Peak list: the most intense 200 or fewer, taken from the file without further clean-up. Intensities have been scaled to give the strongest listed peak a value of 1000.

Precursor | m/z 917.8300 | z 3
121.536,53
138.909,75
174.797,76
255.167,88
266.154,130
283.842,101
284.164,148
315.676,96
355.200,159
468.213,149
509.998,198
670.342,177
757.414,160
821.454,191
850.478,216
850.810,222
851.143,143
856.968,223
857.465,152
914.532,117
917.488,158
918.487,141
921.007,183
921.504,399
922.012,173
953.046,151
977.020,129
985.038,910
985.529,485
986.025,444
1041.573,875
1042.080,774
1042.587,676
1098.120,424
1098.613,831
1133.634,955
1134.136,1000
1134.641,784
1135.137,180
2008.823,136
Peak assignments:
757.414 y13^2
821.454 y14^2 +Q
856.968 y15^2 +A
921.007 y16^2 +Q
985.038 y17^2 +Q
1041.573 y18^2 +L
1098.120 y19^2 +L
1133.634 y20^2 +A
850.478 y23^3 +PSV
670.342 b7
468.213 b5-H2O
266.154 int. PSV-H2O
284.164 int. PSV
355.200 int. PSVA
850.810 y23^3+i
851.143 y23^3+2i
857.465 y15^2+i
921.504 y16^2+i
922.012 y16^2+2i
1042.080 y18^2+i
1042.587 y18^2+2i
1098.613 y19^2+i
1134.136 y20^2+i
1134.641 y20^2+2i
1135.137 y20^2+3i
Shortlist: {"SDPSVALLQQAQGQWVQVGRTEVVR": "90%"}
Mods: none
Formula: C119H195N37O38
Theoretical neutral mass: 2750.4464 Da
Precursor error: +7.9 ppm
Bonds covered: 9 of 24
Taxon: Homo sapiens
Neutral mass: 2750.468 Da
Order not fixed by the main ion series: S1-D2, P3-V5, G13-R25

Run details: Sample from Homo sapiens. Proteins were cut into peptides with trypsin. Ions fragmented via HCD.